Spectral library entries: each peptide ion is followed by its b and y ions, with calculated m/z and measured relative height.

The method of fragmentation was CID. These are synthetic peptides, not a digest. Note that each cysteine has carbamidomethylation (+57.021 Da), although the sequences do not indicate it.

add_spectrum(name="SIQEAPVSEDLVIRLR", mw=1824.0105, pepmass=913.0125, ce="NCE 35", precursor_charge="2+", mz_values=[684.4039,769.5406,884.5676,648.8853,725.3828,1296.7634,812.9545,869.4965,1650.9061,748.9252,329.1819,458.2245,529.2617,1056.4844,550.8248,812.4149,1100.6422,1367.8005,507.3087,600.3589,626.3144,656.4566,825.9567,1013.6102,1537.8220,288.2030,444.3041,557.3882,941.4575], intensity_values=[100,100,39,33,24,18,14,12,12,10,8,8,8,8,6,6,6,6,4,4,4,4,4,4,4,2,2,2,2], ion=["y12^2","y6","y7","y11^2","b7","y11","y14^2","y15^2","b15","y13^2","b3","b4","b5","b10","y9^2","b8","y9","y12","y8^2","y10^2","b6","y5","b15^2","y8","b14","y2","y3","y4","b9"])

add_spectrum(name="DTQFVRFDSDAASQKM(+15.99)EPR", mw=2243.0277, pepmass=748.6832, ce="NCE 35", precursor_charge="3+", mz_values=[986.9389,272.1717,1211.5327,517.2584,891.4353,1009.4738,618.2879,676.3447,548.2497,677.3071,720.8231,827.3861,1353.6069,1282.5698,804.4033,876.9203,922.4176,374.1928,446.2213,606.2700,950.4545,962.4724,1035.4653,1096.5059,1568.6976,401.2143,894.4468,1014.4838,1440.6390,481.7398,492.2089,574.7719,591.2773,641.7886,675.8013,338.6760,345.1405,402.7053,1033.5095], intensity_values=[100,49,34,30,21,21,20,20,16,15,13,13,13,10,8,8,8,7,7,7,7,7,7,7,7,5,5,5,5,3,3,3,3,3,3,2,2,2,2], ion=["b17^2","y2","b10","y9^2","y7","b8","y11^2","y5","y4","b12^2","b13^2","y14^2","b12","b11","y6","y15^2","b16^2","b6^2","y7^2","b10^2","y16^2","y8","b18^2","b9","b14","y3","b7","y17^2","b13","y8^2","b4","y10^2","b5","b11^2","y12^2","y5^2","b3","y6^2","y9"])

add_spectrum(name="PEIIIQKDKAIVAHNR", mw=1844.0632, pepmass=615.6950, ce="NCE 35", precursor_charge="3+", mz_values=[809.9912,596.3263,497.2579,753.4492,696.9072,227.1026,340.1867,709.4104,780.4475,874.5125,710.4321,426.2208,674.9136,453.2708,454.7749,568.8373,640.3651,625.3793,778.9616,566.3548,533.3188,576.3358,1023.5694,512.2883,937.5353,694.4134,908.5425,390.7274,289.1619,355.2088,822.5084,835.9830,469.2713,1065.6302,249.1326,298.6668,1136.6674], intensity_values=[100,50,34,29,28,24,24,24,23,21,20,19,19,14,14,14,12,11,10,8,7,7,7,6,6,5,5,4,3,3,3,3,2,2,1,1,1], ion=["y14^2","y5","y4","y13^2","y12^2","b2","b3","y6","y7","y15^2","b13^2","y3","b12^2","b4","y8^2","b10^2","y11^2","b11^2","b14^2","b5","b9^2","y10^2","y9","y9^2","b8","b6","y8","y7^2","y2","y6^2","b7","b15^2","b8^2","b9","y4^2","y5^2","b10"])

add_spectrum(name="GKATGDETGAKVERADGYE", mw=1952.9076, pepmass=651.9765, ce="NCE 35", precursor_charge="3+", mz_values=[884.9028,849.3843,798.8605,712.8362,903.9345,700.8600,839.3530,938.4214,530.2569,770.3497,793.8921,822.4028,888.4058,533.7618,558.2882,569.2804,597.7911,622.8095,710.3104,257.1608,358.2085,469.7143,736.3786,1066.5164], intensity_values=[100,36,21,8,7,5,5,5,4,3,3,3,3,2,2,2,2,2,2,1,1,1,1,1], ion=["y17^2","y16^2","y15^2","y13^2","b18^2","b14^2","y7","y8","b6","y14^2","b16^2","b17^2","b10","y9^2","b12^2","y10^2","y11^2","b13^2","y6","b3","b4","y8^2","b15^2","y9"])

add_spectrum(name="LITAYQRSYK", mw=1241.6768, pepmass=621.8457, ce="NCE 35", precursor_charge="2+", mz_values=[508.7616,1016.5160,844.4312,565.3036,915.4683,681.3679,1096.5786,310.1761,458.2378,227.1754,553.3093,328.2231,422.7192,933.5153,846.4832,397.2082,399.2602,562.3235], intensity_values=[100,46,26,19,17,15,15,9,9,8,8,6,6,6,5,4,2,2], ion=["y8^2","y8","y6","y9^2","y7","y5","b9","y2","y7^2","b2","y4","b3","y6^2","b8","b7","y3","b4","b5"])

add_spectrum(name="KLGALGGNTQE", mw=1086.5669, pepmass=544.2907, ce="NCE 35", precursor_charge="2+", mz_values=[470.7642,483.3289,940.5211,812.4625,605.2526,370.2449,711.4148,718.3366,406.7349,846.3952,276.1190,377.1667,242.1863,597.3719,299.2078,491.2096,789.3737,356.2110,270.6788,959.4792], intensity_values=[100,73,63,57,43,32,30,27,19,16,14,12,11,10,8,8,4,3,2,2], ion=["b10^2","b5","b10","b9","y6","b4","b8","y7","b9^2","y9","y2","y3","b2","b7","b3","y4","y8","b8^2","b6^2","y10"])

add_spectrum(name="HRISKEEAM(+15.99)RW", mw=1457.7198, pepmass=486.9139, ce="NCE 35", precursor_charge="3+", mz_values=[311.6928,440.7354,376.2141,622.3784,419.1816,579.2708,708.3134,294.1673,361.1983,476.2540,508.2337,583.2872,627.8222,837.3560], intensity_values=[100,88,75,75,50,50,50,25,25,25,25,12,12,12], ion=["b5^2","b7^2","b6^2","b5","y6^2","y4","y5","b2","y2","b8^2","y3","y9^2","b10^2","y6"])

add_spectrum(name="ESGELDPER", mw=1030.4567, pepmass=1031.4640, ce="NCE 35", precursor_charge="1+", mz_values=[401.2143,902.4214,629.3253,815.3893,631.2570,857.3523,758.3679], intensity_values=[100,23,9,5,2,2,1], ion=["y3","y8","y5","y7","b6","b8","y6"])

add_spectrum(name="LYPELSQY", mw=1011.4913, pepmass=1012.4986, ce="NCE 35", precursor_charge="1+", mz_values=[736.3512,831.4247,616.3341,703.3661,510.2558,503.2500,397.1718,899.4146], intensity_values=[100,18,10,9,3,2,1,1], ion=["y6","b7","b5","b6","y4","b4","y3","y7"])

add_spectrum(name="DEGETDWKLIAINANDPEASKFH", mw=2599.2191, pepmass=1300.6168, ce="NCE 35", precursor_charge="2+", mz_values=[815.4046,977.5127,1785.8290,1413.6757,1229.5546,1187.5579,1243.1034,1074.4739,1223.0820,1342.6385,1371.6791,1178.5820,1526.7598,1639.8439,1258.5950,833.2948,1115.5116,589.3093,1767.9388,1085.5004,1670.8020,930.4316,961.3898,1044.4745,1485.7220,518.2722,941.9445,431.1409,647.2155,1035.0261,1556.7592,1954.0181,532.1885,718.3519,884.4730,1041.9844,1149.5479], intensity_values=[100,48,47,40,29,28,25,18,16,14,14,13,13,13,12,9,9,7,7,6,5,4,4,4,4,3,3,2,2,2,2,2,1,1,1,1,1], ion=["y7","y17^2","b16","y13","y11","b10","y22^2","b9","b22^2","y12","b12","y21^2","y14","y15","b11","b7","y10","y5","y16","b20^2","b15","y8","b8","y9","b13","y4","b17^2","b4","b6","y18^2","b14","y17","b5","y6","y16^2","b19^2","b21^2"])